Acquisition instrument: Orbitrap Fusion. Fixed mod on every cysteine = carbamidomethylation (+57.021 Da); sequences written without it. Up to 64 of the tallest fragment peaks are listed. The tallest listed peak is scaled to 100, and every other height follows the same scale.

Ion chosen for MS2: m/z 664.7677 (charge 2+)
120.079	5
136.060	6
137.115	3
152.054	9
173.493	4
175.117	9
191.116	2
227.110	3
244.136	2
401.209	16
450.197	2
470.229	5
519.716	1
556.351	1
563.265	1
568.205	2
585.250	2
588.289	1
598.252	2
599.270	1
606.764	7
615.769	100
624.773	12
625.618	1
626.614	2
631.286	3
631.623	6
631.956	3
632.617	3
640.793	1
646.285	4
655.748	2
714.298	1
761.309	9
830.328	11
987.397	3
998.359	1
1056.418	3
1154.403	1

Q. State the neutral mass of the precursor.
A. Neutral mass = 2 × (m/z − 1.00728) = 1327.521 Da.

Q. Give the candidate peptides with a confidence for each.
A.
  SRSWEDS[Phospho]PER, very high

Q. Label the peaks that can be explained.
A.
- y1, 175.117
- b2-17, 227.110
- b2, 244.136
- y3, 401.209
- y4-98, 470.229
- y4, 568.205
- y5-98, 585.250
- precursor-98^2, 615.769
- b5, 646.285
- precursor-18^2, 655.748
- y6-98, 714.298
- b6, 761.309
- b7-98, 830.328
- y8-98, 987.397
- y7, 998.359
- b9-98, 1056.418
- b9, 1154.403

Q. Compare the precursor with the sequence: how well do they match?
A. The error is +1.1 ppm, given a calculated m/z of 664.7670.

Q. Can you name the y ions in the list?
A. y1, y3, y4 and y7.

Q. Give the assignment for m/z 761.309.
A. That peak, m/z 761.309, is b6: the first 6 residues (SRSWED), charge 1+.

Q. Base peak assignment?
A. m/z 615.769 is labelled precursor-98^2, which refers to the whole peptide after loss of phosphoric acid.